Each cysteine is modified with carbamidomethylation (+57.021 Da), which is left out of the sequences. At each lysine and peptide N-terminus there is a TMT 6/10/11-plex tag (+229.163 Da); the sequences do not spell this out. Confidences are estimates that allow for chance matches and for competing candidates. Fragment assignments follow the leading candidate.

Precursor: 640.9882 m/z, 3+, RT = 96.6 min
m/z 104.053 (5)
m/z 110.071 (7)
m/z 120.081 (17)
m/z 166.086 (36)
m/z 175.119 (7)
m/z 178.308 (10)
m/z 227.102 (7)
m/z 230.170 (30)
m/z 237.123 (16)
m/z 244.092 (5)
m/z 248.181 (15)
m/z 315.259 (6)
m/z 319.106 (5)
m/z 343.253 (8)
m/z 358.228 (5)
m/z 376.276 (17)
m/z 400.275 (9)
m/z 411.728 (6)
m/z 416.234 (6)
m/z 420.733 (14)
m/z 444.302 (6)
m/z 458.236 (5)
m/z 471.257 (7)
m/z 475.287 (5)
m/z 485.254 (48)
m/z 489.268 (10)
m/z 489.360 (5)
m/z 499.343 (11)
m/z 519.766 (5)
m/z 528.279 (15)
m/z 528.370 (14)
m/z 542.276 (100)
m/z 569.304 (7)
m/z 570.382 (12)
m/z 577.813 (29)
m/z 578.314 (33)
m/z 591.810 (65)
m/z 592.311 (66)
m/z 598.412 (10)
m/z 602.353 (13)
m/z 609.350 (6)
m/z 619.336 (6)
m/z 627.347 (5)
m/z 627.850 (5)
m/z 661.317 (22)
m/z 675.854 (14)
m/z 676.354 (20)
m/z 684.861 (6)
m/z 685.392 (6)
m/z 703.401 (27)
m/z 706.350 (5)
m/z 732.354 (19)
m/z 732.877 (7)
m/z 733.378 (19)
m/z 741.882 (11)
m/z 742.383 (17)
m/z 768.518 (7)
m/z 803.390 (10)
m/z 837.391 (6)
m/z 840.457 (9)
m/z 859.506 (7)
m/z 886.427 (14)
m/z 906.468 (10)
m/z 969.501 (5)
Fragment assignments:
- y1 +F, 166.09
- y2 +A, 237.12
- b2 +GA, 358.23
- b3 +M, 489.27
- b4 +L, 602.35
- b5 +T, 703.40
- b6 +H, 840.46
- b6²⁺, 420.73
- b7 +E, 969.50
- b7²⁺, 485.25
- b8²⁺ +N, 542.28
- b9²⁺ +V, 591.81
- b11²⁺ +VS, 684.86
- b12²⁺ +N, 741.88
- b3-H2O, 471.26
- b5-H2O, 685.39
- b6-H2O²⁺, 411.73
- b11-H2O²⁺, 675.85
- b12-H2O²⁺, 732.88
- int. EN, 244.09
- immonium M, 104.05
- immonium H, 110.07
- immonium F, 120.08
- intact tag, 230.17
- b9²⁺ 13C, 592.31
- b11-H2O²⁺ 13C, 676.35
- b12²⁺ 13C, 742.38
Call: GAMLTHENVVSNMAAF, almost certain
Formula: C80[13C]4H134N21[15N]O25S2 | Precursor mass error: -0.5 ppm | Explained intensity: 60% | Cleavages seen: 12 of 15 | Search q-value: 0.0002 | Protein's organism: Mus musculus | Termini: one end was not made by the enzyme | Residues whose order the peaks leave open: G1-A2, V10-S11, M13-A14

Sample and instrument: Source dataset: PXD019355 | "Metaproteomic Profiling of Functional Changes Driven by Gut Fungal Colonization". Sample species: Mus musculus. Experimental condition: material: jejunal tissue. The proteins underwent trypsin digestion. Fragment spectra were generated by HCD and measured on Orbitrap Fusion Lumos.